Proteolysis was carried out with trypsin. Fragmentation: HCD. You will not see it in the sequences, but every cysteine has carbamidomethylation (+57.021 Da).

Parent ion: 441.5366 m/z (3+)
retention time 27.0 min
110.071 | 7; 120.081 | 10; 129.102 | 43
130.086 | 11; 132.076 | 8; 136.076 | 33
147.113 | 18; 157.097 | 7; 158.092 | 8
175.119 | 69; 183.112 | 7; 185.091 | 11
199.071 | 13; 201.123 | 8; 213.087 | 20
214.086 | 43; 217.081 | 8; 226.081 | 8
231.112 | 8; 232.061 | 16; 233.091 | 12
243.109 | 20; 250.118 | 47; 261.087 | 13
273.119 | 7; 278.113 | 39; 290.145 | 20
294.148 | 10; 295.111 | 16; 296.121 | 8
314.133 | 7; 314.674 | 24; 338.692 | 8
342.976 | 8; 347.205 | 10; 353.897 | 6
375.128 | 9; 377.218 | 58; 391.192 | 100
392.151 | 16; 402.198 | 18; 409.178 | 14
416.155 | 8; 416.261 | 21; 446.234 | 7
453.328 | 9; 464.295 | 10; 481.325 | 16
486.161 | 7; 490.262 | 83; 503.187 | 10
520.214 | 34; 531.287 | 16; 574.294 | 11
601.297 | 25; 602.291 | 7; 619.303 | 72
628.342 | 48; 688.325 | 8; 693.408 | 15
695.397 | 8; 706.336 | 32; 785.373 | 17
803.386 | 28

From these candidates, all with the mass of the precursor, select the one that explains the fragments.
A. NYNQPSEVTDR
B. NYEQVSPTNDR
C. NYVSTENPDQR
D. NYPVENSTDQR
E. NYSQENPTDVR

NYNQPSEVTDR, labeled A. Totals of matched b and y ions: 11 for A, 4 for B, 2 for C, 2 for D and 3 for E.

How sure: confident, 99%
Marked peaks: y3 = 391.19 | y4 = 490.26 | y5 = 619.30 | y1 = 175.12 | a2 = 250.12 | b2 = 278.11 | b4 = 520.21 | imm. Y = 136.08 | y6 = 706.34 | y7 = 803.39 | y5-H2O = 601.30 | y2 = 290.15 | internal NQ = 243.11 | y7^2 = 402.20 | y7-H2O = 785.37 | b3 = 392.15 | b2-NH3 = 261.09 | internal SE-H2O = 199.07 | internal PS = 185.09 | b4-NH3 = 503.19 | b3-NH3 = 375.13 | internal VT = 201.12 | internal SE = 217.08 | y6-H2O = 688.33 | internal PSE-H2O = 296.12 | y1-NH3 = 158.09 | internal PS-CO = 157.10 | internal VT-H2O = 183.11 | y2-NH3 = 273.12 | internal PSE = 314.13